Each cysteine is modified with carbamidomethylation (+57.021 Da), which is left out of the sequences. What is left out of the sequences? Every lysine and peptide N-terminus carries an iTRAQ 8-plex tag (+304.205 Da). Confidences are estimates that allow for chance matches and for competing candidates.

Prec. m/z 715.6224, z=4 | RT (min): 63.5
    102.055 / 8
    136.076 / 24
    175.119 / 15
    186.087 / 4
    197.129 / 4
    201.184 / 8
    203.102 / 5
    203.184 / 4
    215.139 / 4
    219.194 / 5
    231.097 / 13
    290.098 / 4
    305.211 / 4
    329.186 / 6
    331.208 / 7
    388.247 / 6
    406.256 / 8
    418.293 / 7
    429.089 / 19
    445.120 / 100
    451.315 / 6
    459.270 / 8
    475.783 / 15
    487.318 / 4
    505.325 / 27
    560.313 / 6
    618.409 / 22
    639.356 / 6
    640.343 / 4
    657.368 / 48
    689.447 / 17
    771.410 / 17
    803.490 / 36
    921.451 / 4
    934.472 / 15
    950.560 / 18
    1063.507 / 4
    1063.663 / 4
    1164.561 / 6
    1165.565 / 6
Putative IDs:
1) TVLANFLTESSDITEYNPTQGVR (prob. 99%)
Mods: only the fixed ones
Molecular formula: C118[13C]7H199N32[15N]O43
Precursor mass error: +0.0 ppm
Intensity explained: 66%
Bond coverage: 15 of 22
Protein: Intraflagellar transport protein 22 homolog (Ift22, Q5FVJ7)
Location: 17-39
Precursor neutral mass: 2858.460 Da
Peak identities: 102.055 immonium E, 136.076 immonium Y, 175.119 y1+, 186.087 AN internal, 197.129 LT-H2O internal, 203.102 TE-CO internal, 215.139 LT internal, 231.097 TE internal, 290.098 SSD internal, 305.211 intact tag, 329.186 y6++, 331.208 y3+, 406.256 b1+, 459.270 y4+, 487.318 b2-H2O+, 505.325 b2+, 560.313 y5+, 618.409 b3+, 639.356 y6-H2O+, 640.343 y6-NH3+, 657.368 y6+, 689.447 b4+, 771.410 y7+, 803.490 b5+, 934.472 y8+, 950.560 b6+, 1063.507 y9+, 1164.561 y10+, 1165.565 y10+ isotope

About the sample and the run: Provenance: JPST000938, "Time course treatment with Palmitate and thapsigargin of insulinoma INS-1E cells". Sample source (organism): Rattus rattus. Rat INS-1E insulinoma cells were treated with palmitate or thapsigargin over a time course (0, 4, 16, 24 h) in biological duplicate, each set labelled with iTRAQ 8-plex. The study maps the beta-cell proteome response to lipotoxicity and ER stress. Conditions of this sample: material: INS-1E insulinoma cells; strain: INS-1E. Peptides were generated by digestion with trypsin. The instrument was LTQ Orbitrap Velos, and the fragmentation method was HCD.